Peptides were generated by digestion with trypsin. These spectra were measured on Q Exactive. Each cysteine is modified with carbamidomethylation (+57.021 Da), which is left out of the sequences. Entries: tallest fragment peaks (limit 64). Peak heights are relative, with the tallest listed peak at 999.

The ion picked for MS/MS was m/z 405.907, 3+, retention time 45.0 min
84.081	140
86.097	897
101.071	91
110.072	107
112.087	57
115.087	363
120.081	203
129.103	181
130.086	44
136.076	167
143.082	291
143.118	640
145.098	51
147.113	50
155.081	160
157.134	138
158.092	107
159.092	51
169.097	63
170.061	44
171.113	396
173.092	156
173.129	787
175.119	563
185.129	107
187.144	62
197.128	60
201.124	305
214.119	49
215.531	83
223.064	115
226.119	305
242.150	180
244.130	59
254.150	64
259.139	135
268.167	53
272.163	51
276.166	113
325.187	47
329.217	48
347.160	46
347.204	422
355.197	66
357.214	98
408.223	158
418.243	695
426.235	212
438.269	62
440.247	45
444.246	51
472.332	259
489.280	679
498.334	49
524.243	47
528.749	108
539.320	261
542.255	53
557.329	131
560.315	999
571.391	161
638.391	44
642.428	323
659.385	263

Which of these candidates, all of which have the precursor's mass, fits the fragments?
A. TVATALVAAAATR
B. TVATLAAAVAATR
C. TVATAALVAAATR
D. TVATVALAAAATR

Candidate A. Series b and y, matched ions: 11 for A, 8 for B, 8 for C and 8 for D.

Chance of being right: 0.99
Assignments:
m/z 560.315: y6
m/z 86.097: immonium L/I
m/z 173.129: a2
m/z 418.243: y4
m/z 489.280: y5
m/z 143.118: int VA-CO
m/z 175.119: y1
m/z 347.204: y3
m/z 171.113: int VA
m/z 115.087: int AA-CO
m/z 226.119: int ATA-H2O
m/z 201.124: b2
m/z 143.082: int AA
m/z 659.385: y7
m/z 539.320: b6-H2O
m/z 426.235: b5-H2O
m/z 242.150: int VAA
m/z 155.081: int AT-H2O
m/z 173.092: int AT
m/z 157.134: int AL-CO
m/z 259.139: y2-NH3
m/z 557.329: b6
m/z 276.166: y2
m/z 158.092: y1-NH3
m/z 185.129: int AL
m/z 357.214: int ATAL
m/z 355.197: b4-H2O
m/z 254.150: b3-H2O
m/z 244.130: int ATA
m/z 112.087: immonium R-NH3
m/z 444.246: b5
m/z 272.163: b3
m/z 145.098: int AT-CO
m/z 214.119: int AAA
m/z 638.391: b7-H2O